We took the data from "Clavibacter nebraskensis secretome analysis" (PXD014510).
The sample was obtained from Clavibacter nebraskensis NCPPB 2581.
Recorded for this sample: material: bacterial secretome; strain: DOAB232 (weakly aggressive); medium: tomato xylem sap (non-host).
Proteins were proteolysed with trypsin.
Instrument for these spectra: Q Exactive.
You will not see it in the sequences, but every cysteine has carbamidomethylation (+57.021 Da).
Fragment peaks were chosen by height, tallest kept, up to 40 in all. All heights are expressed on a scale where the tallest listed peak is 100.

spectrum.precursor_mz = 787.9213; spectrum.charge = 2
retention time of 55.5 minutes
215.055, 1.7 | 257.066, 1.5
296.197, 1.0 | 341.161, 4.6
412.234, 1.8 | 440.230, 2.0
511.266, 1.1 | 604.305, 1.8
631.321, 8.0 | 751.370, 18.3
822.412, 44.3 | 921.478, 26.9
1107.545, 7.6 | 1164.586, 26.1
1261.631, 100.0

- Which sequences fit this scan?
  VTIPGWVAFEQTAR [0.99]

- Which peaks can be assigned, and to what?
  296.197 [b3-H2O], 341.161 [int(PGW)], 440.230 [int(PGWV)], 511.266 [int(PGWVA)], 604.305 [y5], 631.321 [y11 2+], 751.370 [y6], 822.412 [y7], 921.478 [y8], 1107.545 [y9], 1164.586 [y10], 1261.631 [y11]

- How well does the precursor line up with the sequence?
  Using the theoretical m/z of 787.9199, one obtains an error of +1.8 ppm.

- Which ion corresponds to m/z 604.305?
  The annotation at m/z 604.305 is y5, which stands for the last 5 residues (EQTAR), charge 1+.